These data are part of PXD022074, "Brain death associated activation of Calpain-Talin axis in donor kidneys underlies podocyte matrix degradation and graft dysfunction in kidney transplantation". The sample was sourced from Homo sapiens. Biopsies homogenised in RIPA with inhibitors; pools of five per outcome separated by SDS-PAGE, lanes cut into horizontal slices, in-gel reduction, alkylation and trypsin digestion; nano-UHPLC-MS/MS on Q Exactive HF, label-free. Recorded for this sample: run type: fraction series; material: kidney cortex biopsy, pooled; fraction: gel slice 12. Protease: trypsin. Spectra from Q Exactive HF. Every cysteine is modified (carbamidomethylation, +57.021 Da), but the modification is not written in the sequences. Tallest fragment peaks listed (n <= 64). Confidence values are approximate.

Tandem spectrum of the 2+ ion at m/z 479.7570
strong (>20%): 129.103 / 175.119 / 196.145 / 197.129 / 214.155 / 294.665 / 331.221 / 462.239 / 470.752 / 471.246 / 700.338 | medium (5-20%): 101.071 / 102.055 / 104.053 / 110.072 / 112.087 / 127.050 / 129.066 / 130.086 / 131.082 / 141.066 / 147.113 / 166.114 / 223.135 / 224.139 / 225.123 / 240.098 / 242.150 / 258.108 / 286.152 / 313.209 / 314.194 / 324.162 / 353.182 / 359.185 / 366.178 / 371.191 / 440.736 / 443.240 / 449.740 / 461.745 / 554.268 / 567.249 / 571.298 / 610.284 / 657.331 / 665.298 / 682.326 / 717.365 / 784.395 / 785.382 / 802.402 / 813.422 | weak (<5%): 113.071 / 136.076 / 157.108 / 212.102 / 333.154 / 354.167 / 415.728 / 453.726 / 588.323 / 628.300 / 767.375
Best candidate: QLEQERR (almost certain)
Chemical formula: C38H67N15O14
Monoisotopic mass: 957.4992 Da
Error: +0.3 ppm
Source protein: Drebrin-like protein (DBNL, Q9UJU6)
Position in protein: 204-210
Protein's organism: Homo sapiens
Observed mass: 957.499 Da
Fragment matches: 101.071 (a(1)), 102.055 (E immonium), 112.087 (R-NH3 immonium), 157.108 (y(1)-H2O), 175.119 (y(1)), 214.155 (a(2)), 224.139 (b(2)-H2O), 225.123 (b(2)-NH3), 240.098 (int(EQ-H2O)), 242.150 (b(2)), 258.108 (int(EQ)), 286.152 (y(4)-NH3++), 294.665 (y(4)++), 313.209 (y(2)-H2O), 314.194 (y(2)-NH3), 331.221 (y(2)), 353.182 (b(3)-H2O), 354.167 (b(3)-NH3), 359.185 (y(5)++), 371.191 (b(3)), 415.728 (y(6)++), 443.240 (y(3)-NH3), 470.752 (precursor-H2O++), 471.246 (precursor-NH3++), 571.298 (y(4)-NH3), 588.323 (y(4)), 610.284 (b(5)-H2O), 628.300 (b(5)), 700.338 (y(5)-NH3), 717.365 (y(5)), 767.375 (b(6)-NH3), 784.395 (b(6)), 813.422 (y(6)-NH3)